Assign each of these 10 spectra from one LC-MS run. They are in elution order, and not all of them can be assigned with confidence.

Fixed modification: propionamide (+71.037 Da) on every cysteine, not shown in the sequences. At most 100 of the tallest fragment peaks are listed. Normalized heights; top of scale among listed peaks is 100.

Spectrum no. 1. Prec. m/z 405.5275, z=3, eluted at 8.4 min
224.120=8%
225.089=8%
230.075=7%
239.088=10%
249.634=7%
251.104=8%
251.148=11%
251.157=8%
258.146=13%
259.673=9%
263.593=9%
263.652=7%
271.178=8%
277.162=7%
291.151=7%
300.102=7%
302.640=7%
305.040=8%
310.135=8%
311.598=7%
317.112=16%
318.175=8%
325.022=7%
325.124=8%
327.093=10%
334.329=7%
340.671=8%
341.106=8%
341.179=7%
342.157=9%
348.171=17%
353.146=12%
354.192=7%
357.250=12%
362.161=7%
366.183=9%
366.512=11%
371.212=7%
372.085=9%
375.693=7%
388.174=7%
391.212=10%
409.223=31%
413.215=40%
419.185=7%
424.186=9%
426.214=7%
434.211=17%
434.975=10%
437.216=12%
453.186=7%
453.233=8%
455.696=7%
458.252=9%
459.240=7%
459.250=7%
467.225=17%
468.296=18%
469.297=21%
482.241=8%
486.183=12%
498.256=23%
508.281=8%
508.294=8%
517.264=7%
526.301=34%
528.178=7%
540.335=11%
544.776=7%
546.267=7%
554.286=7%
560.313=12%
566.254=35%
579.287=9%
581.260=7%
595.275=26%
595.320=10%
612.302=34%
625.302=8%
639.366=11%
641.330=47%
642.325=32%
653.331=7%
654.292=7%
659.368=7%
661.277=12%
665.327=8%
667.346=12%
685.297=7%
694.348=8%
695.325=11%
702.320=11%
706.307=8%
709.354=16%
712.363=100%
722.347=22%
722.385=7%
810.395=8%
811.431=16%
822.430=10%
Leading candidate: SSDNVADLHEK, 99%
Ions assigned: {"258.146": "y2-H2O", "263.652": "y4²⁺", "317.112": "internal SDN", "348.171": "y6-NH3²⁺", "413.215": "y3", "437.216": "internal ADLH", "486.183": "b5-NH3", "508.294": "y4-H2O", "526.301": "y4", "641.330": "y5", "694.348": "y6-H2O", "712.363": "y6", "811.431": "y7"}

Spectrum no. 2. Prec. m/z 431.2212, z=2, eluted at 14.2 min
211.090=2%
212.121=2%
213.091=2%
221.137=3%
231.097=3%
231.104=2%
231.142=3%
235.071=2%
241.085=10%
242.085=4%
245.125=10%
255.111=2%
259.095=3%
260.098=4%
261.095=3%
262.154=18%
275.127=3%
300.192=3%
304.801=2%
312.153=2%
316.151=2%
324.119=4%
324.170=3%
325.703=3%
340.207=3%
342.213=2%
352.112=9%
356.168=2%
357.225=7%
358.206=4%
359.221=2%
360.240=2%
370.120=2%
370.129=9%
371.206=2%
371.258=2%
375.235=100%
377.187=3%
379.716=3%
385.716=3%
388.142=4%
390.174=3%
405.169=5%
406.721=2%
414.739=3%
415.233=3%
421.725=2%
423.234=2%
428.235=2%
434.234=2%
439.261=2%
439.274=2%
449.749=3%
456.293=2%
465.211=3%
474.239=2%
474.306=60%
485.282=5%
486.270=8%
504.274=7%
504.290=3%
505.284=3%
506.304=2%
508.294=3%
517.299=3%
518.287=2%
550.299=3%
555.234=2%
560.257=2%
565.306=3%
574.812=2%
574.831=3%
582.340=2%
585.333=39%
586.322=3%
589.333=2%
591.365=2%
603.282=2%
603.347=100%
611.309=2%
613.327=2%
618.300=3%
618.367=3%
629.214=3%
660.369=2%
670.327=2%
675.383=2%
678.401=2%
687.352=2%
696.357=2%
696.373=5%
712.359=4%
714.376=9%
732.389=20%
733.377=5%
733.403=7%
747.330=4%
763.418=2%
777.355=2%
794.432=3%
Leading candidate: EEEVLSR, 98%
Ions assigned: {"231.097": "a2", "241.085": "b2-H2O", "245.125": "y2-NH3", "259.095": "b2", "262.154": "y2", "300.192": "internal VLS", "357.225": "y3-H2O", "358.206": "y3-NH3", "370.129": "b3-H2O", "375.235": "y3", "388.142": "b3", "456.293": "y4-H2O", "474.306": "y4", "585.333": "y5-H2O", "586.322": "y5-NH3", "603.347": "y5", "714.376": "y6-H2O", "732.389": "y6"}

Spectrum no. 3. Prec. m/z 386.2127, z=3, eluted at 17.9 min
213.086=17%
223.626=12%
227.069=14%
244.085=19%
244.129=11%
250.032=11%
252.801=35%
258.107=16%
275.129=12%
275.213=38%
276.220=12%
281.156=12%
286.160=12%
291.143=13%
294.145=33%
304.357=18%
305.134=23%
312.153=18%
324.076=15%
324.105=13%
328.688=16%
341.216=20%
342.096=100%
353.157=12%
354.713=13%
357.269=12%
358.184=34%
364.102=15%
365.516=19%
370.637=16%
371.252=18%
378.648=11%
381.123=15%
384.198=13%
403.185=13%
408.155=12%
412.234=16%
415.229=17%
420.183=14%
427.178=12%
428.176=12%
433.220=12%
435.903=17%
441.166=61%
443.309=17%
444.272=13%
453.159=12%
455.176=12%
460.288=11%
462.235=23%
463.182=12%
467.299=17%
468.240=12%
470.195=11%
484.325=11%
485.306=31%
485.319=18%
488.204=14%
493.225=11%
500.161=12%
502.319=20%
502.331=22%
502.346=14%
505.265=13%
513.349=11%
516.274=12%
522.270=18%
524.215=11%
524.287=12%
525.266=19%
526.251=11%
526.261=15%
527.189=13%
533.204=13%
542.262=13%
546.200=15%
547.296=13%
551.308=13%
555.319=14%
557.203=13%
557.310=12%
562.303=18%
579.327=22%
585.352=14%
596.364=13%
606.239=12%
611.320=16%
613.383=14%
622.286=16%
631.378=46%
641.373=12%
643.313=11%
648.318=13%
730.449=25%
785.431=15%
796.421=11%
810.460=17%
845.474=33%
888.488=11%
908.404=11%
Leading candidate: LS[-18.0106]EDVEQVKK, 50% or LSE[-18.0106]DVEQVKK, 35%
Localization is not certain.
Ions assigned (best match): {"275.213": "y2", "294.145": "b3-H2O", "312.153": "b3", "427.178": "b4", "484.325": "y4-H2O", "485.306": "y4-NH3", "502.331": "y4", "522.270": "y9²⁺", "526.251": "b5", "631.378": "y5", "730.449": "y6", "845.474": "y7"}

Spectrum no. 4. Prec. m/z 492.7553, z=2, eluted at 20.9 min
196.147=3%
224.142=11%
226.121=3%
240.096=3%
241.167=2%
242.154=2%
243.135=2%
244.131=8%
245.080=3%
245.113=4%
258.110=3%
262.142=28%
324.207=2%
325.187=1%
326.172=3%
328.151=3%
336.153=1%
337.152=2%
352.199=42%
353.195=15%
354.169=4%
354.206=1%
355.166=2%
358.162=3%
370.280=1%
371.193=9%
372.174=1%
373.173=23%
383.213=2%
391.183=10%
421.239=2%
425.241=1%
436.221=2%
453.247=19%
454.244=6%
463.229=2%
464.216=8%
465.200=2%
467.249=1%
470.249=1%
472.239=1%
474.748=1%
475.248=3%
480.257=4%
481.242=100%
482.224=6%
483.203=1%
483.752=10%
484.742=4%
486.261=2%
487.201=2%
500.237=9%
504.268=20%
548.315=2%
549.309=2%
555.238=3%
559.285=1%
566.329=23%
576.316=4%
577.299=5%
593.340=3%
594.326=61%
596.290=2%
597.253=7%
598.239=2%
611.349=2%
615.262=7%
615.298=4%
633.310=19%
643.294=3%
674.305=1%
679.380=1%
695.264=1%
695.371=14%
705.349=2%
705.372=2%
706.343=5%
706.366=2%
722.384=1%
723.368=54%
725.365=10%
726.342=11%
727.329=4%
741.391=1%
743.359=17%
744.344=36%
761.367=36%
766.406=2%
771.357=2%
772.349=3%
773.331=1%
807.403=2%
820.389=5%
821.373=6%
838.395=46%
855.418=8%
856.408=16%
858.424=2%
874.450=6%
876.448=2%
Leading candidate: unknown

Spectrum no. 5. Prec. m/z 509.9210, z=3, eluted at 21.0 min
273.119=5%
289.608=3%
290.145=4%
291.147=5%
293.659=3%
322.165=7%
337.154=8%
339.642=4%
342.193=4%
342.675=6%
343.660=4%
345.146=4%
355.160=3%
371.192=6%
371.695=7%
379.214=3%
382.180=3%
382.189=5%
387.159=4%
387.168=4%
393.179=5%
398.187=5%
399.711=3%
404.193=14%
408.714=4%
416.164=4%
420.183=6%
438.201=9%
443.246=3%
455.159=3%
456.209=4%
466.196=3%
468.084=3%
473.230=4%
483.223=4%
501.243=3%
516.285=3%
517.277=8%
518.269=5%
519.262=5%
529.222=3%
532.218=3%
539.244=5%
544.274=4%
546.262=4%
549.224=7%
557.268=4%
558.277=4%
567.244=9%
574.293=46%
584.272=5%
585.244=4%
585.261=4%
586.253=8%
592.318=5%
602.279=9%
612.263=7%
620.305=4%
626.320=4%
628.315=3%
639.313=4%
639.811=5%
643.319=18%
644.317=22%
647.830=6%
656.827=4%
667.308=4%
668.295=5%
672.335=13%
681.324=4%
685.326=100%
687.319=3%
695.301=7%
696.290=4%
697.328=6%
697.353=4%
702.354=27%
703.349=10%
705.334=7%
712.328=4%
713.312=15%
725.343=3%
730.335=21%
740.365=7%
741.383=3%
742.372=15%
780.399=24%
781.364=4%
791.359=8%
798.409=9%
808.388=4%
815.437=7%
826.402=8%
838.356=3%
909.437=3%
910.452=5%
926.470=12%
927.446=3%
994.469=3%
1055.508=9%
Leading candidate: TNEKEQ[-17.0265]LQGLNDR, 40% or TNEKEQLQ[-17.0265]GLNDR, 30%
Localization is not certain.
Ions assigned (best match): {"273.119": "y2-NH3", "290.145": "y2", "342.675": "y6-H2O²⁺", "345.146": "b3", "387.159": "y3-NH3", "399.711": "y7-NH3²⁺", "404.193": "y3", "456.209": "b4-NH3", "473.230": "b4", "517.277": "y4", "519.262": "y9-H2O²⁺", "557.268": "y5-NH3", "574.293": "y5", "584.272": "b5-H2O", "585.244": "b5-NH3", "592.318": "y10²⁺", "602.279": "b5", "647.830": "y11-H2O²⁺", "656.827": "y11²⁺", "685.326": "y6-NH3", "695.301": "b6-H2O", "696.290": "b6-NH3", "702.354": "y6", "705.334": "y12-NH3²⁺", "713.312": "b6", "798.409": "y7-NH3", "808.388": "b7-H2O", "815.437": "y7", "826.402": "b7", "909.437": "y8-NH3", "926.470": "y8", "1055.508": "y9"}

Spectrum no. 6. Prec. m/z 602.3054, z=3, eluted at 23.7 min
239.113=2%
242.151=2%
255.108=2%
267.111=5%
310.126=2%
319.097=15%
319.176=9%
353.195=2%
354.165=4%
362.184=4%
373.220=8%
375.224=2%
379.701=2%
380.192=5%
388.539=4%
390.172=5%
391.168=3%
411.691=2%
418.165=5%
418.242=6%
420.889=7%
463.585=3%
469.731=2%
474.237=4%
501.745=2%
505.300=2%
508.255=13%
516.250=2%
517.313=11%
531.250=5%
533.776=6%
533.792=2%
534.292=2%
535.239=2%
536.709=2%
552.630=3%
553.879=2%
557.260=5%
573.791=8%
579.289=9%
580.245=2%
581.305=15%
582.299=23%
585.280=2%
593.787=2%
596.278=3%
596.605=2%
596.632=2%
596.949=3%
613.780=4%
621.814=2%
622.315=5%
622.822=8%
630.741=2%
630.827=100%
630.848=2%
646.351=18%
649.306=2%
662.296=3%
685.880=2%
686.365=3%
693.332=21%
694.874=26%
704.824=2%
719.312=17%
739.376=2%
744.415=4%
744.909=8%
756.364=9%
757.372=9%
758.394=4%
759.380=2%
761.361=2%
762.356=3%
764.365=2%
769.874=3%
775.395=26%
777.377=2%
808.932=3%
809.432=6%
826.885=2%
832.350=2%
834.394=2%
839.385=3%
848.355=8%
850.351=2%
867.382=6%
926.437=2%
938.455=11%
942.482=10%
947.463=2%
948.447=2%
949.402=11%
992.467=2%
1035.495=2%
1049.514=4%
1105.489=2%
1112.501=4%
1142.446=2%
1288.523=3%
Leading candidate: unidentified

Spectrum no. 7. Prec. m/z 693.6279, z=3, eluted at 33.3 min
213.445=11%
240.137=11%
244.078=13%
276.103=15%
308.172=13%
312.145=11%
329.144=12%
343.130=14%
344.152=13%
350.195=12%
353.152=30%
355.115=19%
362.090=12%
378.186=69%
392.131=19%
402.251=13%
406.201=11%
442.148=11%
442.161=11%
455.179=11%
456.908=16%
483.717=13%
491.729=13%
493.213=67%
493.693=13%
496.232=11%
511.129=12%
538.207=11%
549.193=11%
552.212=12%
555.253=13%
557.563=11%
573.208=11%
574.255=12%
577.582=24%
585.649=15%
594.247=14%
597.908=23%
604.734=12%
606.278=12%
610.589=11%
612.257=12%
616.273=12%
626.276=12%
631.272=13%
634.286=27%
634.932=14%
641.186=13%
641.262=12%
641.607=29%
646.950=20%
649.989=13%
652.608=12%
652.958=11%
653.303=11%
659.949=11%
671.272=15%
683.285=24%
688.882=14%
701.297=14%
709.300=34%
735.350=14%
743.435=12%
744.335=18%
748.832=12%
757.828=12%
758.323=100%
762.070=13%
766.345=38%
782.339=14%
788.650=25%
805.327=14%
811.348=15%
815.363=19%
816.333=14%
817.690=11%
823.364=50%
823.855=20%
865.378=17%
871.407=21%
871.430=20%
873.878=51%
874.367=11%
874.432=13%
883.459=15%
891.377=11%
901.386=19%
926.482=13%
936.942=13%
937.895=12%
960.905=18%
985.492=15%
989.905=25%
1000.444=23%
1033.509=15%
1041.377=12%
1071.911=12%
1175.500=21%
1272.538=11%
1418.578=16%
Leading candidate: TGCTDINECEIGAHN[+0.9840]CGK, 98%
Ions assigned: {"378.186": "y3", "491.729": "y9-H2O²⁺", "493.213": "y4", "549.193": "b5", "659.949": "y17³⁺", "701.297": "y6", "709.300": "y12²⁺", "758.323": "y7", "823.364": "y14²⁺", "865.378": "y15-NH3²⁺", "871.407": "y8", "873.878": "y15²⁺", "960.905": "y16²⁺", "1000.444": "y9"}

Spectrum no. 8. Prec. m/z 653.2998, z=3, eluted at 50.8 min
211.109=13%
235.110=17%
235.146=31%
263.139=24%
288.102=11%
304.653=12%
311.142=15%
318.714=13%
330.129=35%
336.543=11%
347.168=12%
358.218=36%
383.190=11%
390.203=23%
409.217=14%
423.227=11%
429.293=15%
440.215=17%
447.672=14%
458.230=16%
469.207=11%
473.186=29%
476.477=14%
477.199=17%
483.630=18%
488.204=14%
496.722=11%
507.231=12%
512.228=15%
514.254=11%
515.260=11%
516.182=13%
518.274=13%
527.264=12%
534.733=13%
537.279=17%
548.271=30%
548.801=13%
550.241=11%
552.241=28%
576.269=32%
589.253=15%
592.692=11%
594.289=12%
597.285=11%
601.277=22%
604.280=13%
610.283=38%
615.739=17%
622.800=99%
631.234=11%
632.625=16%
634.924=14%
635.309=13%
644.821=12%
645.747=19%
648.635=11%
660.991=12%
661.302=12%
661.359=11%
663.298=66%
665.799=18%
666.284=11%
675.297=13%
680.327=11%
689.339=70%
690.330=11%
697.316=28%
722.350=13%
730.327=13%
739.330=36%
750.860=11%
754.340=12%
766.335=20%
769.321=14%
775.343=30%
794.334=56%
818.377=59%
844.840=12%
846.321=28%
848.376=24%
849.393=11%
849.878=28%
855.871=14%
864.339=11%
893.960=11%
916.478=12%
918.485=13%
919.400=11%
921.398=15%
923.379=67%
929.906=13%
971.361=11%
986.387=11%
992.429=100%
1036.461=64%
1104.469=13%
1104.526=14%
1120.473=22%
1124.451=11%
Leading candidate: VYFAEEVQCEGNSFHK, 99%
Ions assigned: {"235.146": "a2", "263.139": "b2", "330.129": "internal AEE", "477.199": "internal FAEE", "488.204": "y8-NH3²⁺", "496.722": "y8²⁺", "518.274": "y4", "552.241": "y9-NH3²⁺", "601.277": "y10-H2O²⁺", "610.283": "b5", "665.799": "y11-H2O²⁺", "666.284": "y11-NH3²⁺", "689.339": "y6", "730.327": "y12-H2O²⁺", "739.330": "b6", "766.335": "y13-NH3²⁺", "818.377": "y7", "848.376": "y14²⁺", "921.398": "y15-NH3²⁺", "929.906": "y15²⁺", "992.429": "y8", "1120.473": "y9"}

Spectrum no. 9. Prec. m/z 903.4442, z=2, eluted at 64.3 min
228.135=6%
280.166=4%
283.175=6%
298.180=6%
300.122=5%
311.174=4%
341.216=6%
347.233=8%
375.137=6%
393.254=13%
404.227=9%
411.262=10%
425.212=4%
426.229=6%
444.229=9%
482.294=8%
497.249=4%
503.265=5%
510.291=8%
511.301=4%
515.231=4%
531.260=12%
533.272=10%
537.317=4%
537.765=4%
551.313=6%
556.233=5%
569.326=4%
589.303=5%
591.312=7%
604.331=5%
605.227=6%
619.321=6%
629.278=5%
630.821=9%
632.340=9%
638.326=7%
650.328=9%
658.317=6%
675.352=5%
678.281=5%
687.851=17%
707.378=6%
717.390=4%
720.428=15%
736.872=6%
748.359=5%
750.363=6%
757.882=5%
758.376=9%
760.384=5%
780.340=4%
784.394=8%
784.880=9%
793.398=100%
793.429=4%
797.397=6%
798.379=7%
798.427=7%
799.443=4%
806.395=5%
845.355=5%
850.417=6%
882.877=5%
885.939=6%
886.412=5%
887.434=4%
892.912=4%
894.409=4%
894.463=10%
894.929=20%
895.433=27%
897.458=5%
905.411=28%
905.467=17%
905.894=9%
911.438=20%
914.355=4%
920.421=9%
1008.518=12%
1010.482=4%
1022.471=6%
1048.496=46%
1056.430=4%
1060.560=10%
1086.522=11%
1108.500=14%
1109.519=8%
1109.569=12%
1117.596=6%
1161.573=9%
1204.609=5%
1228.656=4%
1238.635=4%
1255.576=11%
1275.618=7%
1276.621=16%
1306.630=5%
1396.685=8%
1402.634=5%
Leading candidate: GYPNVNIHNFTTSWR, 99%
Ions assigned: {"311.174": "internal PNV", "425.212": "internal PNVN", "503.265": "a5", "531.260": "b5", "638.326": "y10²⁺", "650.328": "y5", "687.851": "y11²⁺", "758.376": "b7", "784.394": "y13-H2O²⁺", "784.880": "y13-NH3²⁺", "793.398": "y13²⁺", "797.397": "y6", "894.409": "y7-NH3", "894.929": "precursor-NH3²⁺", "895.433": "b8", "911.438": "y7", "1048.496": "y8", "1161.573": "y9", "1275.618": "y10"}

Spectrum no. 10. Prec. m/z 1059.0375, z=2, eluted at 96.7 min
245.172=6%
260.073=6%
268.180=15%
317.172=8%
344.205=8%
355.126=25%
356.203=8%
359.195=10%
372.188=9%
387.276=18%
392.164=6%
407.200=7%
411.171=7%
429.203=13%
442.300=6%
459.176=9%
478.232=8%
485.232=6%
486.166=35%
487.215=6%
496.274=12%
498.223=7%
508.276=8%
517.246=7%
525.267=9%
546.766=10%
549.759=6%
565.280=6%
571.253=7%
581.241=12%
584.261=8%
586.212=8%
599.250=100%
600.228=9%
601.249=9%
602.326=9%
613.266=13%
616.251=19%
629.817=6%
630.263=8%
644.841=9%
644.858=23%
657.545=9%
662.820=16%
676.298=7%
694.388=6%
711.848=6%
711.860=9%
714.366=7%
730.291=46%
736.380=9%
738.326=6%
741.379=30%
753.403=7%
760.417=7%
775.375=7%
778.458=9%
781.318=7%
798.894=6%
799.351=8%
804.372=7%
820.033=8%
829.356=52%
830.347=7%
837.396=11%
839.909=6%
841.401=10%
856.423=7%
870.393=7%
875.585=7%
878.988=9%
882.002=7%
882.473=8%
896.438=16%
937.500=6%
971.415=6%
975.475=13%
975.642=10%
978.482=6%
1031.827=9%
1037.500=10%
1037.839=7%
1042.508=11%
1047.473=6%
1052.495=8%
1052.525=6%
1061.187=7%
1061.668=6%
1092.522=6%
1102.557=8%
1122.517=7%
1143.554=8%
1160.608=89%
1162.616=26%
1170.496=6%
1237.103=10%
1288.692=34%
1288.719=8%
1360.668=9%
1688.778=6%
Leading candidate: [-18.0106]-EGADMLMVKPGMPYLDIVR, 40%
Ions assigned: {"355.126": "b4", "387.276": "y3", "392.164": "internal MPY", "486.166": "b5", "571.253": "a6", "581.241": "b6-H2O", "599.250": "b6", "613.266": "b12-NH3²⁺", "644.858": "y11²⁺", "694.388": "y12²⁺", "730.291": "b7", "778.458": "y6", "829.356": "b8", "1037.500": "b10-NH3", "1160.608": "y10", "1288.719": "y11"}

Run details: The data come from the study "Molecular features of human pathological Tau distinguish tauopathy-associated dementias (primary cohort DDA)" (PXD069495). The specimen is from Homo sapiens. Experimental condition: material: cerebral cortex; clinical group: Alzheimer disease; extract: sarkosyl-insoluble fraction. Cleaved with trypsin. MS used: timsTOF Pro.